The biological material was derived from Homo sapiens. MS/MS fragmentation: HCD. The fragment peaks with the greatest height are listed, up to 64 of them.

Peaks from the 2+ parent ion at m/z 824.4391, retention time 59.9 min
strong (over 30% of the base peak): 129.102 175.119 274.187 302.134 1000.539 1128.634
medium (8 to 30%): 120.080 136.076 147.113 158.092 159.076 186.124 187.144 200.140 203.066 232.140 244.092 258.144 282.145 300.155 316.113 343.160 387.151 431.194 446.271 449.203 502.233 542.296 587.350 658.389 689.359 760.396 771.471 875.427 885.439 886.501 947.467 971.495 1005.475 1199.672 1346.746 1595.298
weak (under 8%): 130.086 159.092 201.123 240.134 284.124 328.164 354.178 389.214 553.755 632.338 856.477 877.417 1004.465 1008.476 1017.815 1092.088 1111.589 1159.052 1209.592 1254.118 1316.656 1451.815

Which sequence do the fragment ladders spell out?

The precursor m/z of 824.4391 at charge 2+ translates to a neutral mass of 1646.864 Da.

Reading the y ions from the C-terminus, with water plus a proton (19.018) as the start:
y1 175.119: +156.101 = R
y2 274.187: +99.068 = V
y3 389.214: +115.027 = D
y5 587.350: +198.136 = a mass that would fit V + V
y6 658.389: +71.039 = A
y7 771.471: +113.082 = L/I
y8 886.501: +115.030 = D
y9 1000.539: +114.038 = N
y10 1128.634: +128.095 = K
y11 1199.672: +71.038 = A
y12 1346.746: +147.074 = F
From the last y ion up to MH+: 301.12 = a gap that may be D + W (this step gives no order)

Take a proton (1.007) as the start and read the b series from the N-terminus:
b2 203.066: +202.059 = a gap that may be A + M, or D + S (this step gives no order)
b3 302.134: +99.068 = V
b4 449.203: +147.069 = F

From these steps alone: <202.059>VFAKNDLA<198.136>DVR. L is written for L/I.

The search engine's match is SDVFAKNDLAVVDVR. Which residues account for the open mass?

202.059 Da is SD, whose residues add up to 202.059.
198.136 Da is VV, whose residues add up to 198.137.
Total: 1646.863 Da calculated, 1646.864 Da from the precursor.

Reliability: near certain
Peaks accounted for:
y2: 274.187
y9: 1000.539
b3: 302.134
y1: 175.119
y10: 1128.634
y7: 771.471
b2: 203.066
internal DLA: 300.155
y8: 886.501
y11: 1199.672
b4-H2O: 431.194
y12: 1346.746
b5-H2O: 502.233
y6: 658.389
F immonium: 120.080
y1-NH3: 158.092
b4: 449.203
y5: 587.350
internal AK: 200.140
internal NDL: 343.160
b3-H2O: 284.124
y3: 389.214